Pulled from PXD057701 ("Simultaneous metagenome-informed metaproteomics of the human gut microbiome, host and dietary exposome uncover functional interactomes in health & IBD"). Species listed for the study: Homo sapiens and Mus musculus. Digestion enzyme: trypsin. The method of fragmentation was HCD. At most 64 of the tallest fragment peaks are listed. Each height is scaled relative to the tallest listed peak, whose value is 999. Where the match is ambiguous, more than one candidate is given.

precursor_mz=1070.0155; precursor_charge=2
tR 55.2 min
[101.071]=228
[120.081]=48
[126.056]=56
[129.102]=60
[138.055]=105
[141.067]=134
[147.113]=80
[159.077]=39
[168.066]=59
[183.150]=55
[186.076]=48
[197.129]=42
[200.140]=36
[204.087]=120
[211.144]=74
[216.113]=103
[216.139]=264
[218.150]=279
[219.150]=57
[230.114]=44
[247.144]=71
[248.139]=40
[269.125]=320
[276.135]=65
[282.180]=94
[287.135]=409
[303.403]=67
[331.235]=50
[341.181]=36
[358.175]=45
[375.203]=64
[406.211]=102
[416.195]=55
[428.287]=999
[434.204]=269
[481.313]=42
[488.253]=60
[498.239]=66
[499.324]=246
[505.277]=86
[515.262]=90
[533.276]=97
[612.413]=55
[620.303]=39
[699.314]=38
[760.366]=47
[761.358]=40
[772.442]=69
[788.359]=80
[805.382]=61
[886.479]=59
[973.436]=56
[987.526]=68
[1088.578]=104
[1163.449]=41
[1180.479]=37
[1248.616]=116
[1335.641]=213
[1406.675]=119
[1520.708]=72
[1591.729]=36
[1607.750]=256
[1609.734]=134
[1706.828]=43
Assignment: SMTIVSNASC[Carbamidomethyl]TTNC[Carbamidomethyl]LAPLAK
Reliability: secure, 99%
Elemental formula: C87H151N25O31S3; Theoretical neutral mass: 2138.0170 Da; Mass error: -0.3 ppm; Explained intensity: 43%; Bonds covered: 16 of 19; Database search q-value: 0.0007; Species: Mus musculus
Peak labels: 129.102 [y1-H2O], 147.113 [y1], 200.140 [y2-H2O], 218.150 [y2], 282.180 [internal-LAP], 331.235 [y3], 428.287 [y4], 499.324 [y5], 612.413 [y6], 772.442 [y7], 886.479 [y8], 987.526 [y9], 1088.578 [y10], 1248.616 [y11], 1335.641 [y12], 1406.675 [y13], 1520.708 [y14], 1607.750 [y15], 1706.828 [y16]